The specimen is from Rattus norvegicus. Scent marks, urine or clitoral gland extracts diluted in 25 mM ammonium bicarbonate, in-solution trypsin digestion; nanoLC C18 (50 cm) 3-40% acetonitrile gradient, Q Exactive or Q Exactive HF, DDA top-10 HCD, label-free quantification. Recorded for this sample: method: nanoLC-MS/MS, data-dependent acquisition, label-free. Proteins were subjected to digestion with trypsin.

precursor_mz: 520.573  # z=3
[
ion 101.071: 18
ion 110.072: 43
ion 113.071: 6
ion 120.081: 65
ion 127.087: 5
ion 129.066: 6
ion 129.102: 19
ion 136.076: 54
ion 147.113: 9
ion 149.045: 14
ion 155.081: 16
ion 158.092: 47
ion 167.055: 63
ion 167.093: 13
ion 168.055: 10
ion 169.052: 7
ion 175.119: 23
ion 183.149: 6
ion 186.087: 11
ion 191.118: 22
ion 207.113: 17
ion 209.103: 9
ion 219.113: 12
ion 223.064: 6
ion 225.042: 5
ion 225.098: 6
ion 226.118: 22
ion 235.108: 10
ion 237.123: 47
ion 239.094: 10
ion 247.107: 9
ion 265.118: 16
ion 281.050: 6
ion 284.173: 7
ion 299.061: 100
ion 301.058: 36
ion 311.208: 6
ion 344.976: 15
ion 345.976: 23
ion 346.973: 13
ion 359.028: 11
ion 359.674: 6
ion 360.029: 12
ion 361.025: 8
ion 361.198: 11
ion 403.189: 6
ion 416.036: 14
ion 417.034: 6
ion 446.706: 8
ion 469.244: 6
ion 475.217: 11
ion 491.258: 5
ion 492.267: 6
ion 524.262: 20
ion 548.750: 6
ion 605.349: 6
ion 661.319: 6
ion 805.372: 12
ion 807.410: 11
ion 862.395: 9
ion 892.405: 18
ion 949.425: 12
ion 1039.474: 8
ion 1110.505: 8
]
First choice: [Carbamidomethyl]-GATYAFSGSHYWR
Conf.: moderate
Competing matches: GATYAFSGSH[Carbamidomethyl]YWR [very low]
Measured neutral mass: 1558.697 Da
What each peak is, assuming the first: Imm-F = 120.081 | Imm-Y = 136.076 | a2 = 158.092 | Imm-H = 110.072 | y1 = 175.119 | y3 = 524.262 | y7 = 892.405 | y6 = 805.372 | y2 = 361.198 | b2 = 186.087 | y9 = 1110.505 | y7++ = 446.706 | y8 = 1039.474 | y6++ = 403.189 | y4 = 661.319